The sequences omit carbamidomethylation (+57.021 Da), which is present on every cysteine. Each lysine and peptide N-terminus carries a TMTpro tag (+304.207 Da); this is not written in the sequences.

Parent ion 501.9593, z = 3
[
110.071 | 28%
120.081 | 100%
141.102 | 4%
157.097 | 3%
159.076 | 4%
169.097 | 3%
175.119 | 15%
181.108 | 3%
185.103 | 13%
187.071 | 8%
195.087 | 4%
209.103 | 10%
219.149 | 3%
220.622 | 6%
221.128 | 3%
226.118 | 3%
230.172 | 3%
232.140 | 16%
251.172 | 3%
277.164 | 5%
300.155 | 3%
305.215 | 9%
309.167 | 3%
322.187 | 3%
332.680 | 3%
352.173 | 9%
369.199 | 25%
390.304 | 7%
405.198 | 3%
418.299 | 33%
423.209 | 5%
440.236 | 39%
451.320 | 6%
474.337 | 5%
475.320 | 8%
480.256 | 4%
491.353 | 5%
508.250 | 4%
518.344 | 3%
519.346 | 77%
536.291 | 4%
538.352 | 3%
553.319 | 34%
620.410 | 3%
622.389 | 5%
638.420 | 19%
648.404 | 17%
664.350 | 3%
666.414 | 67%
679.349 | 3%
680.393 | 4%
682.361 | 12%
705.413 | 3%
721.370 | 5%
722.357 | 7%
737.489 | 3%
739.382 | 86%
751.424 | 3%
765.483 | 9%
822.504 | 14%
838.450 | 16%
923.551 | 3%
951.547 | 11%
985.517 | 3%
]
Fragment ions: 175.119 (y(1)) | 232.140 (y(2)) | 369.199 (y(3)) | 185.103 (y(3)++) | 440.236 (y(4)) | 220.622 (y(4)++) | 553.319 (y(5)) | 277.164 (y(5)++) | 682.361 (y(6)) | 739.382 (y(7)) | 838.450 (y(8)) | 985.517 (y(9)) | 418.299 (b(1)) | 519.346 (b(2)) | 666.414 (b(3)) | 765.483 (b(4)) | 822.504 (b(5)) | 951.547 (b(6)) | 352.173 (y(3)-NH3) | 423.209 (y(4)-NH3) | 536.291 (y(5)-NH3) | 664.350 (y(6)-H2O) | 332.680 (y(6)-H2O++) | 721.370 (y(7)-H2O) | 722.357 (y(7)-NH3) | 648.404 (b(3)-H2O) | 390.304 (a(1)) | 491.353 (a(2)) | 638.420 (a(3)) | 737.489 (a(4)) | 923.551 (a(6)) | 157.097 (int(VG)) | 159.076 (int(GE-CO)) | 181.108 (int(AH-CO)) | 187.071 (int(GE)) | 195.087 (int(HG)) | 209.103 (int(AH)) | 300.155 (int(GEL)) | 322.187 (int(LAH)) | 110.071 (imm(H)) | 120.081 (imm(F)) | 305.215 (intact tag)
Rank 1: LTFVGELAHGR
Certainty: 99%
Mods: only the fixed ones; Molecular formula: C62[13C]7H111N17[15N]2O18; Monoisotopic mass: 1502.8530 Da; Matched intensity: 90%; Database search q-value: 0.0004; Species: Homo sapiens; Precursor neutral mass: 1502.856 Da

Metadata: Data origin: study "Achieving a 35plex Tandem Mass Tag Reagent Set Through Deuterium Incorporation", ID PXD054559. The sample was obtained from Homo sapiens. The sample: material: cells. The protease used was trypsin. Acquired with HCD fragmentation.